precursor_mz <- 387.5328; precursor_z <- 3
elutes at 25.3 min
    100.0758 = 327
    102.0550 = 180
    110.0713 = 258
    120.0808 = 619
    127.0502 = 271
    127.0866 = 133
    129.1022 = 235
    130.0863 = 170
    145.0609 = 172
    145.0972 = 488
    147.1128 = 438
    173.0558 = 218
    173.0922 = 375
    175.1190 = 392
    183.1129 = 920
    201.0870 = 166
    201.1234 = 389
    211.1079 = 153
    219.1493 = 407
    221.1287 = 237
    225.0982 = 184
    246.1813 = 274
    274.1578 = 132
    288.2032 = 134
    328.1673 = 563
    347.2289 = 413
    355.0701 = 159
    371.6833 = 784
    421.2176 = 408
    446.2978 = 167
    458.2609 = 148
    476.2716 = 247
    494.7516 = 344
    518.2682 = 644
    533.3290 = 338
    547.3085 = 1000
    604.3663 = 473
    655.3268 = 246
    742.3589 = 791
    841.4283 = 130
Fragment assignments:
175.1190,y1
518.2682,y5
655.3268,y6
328.1673,y6(2+)
742.3589,y7
371.6833,y7(2+)
841.4283,y8
421.2176,y8(2+)
494.7516,y9(2+)
173.0922,b2
145.0972,a2
225.0982,int(SH)
110.0713,imm. H
120.0808,imm. F
Matches: {"ATFVSHGNTAR": 0.99}
Elemental formula: C49H77N17O16 | Calculated monoisotopic mass: 1159.5734 Da | Intensity explained: 44% | Bond coverage: 6 of 10 | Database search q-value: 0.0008 | Stretches of unproven order: A1-T2, G7-A10

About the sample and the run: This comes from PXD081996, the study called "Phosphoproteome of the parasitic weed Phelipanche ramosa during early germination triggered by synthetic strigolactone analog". Phenol protein extraction with phosphatase inhibitors, SP3 trypsin digestion, TiO2 phosphopeptide enrichment; nanoLC (PepMap Neo C18, 120 min gradient) on Orbitrap Exploris 240, data-dependent HCD, label-free. Sample details: organism: Phelipanche ramosa; material: seeds. Digestion protease: trypsin. These are HCD spectra acquired on Orbitrap Exploris 240.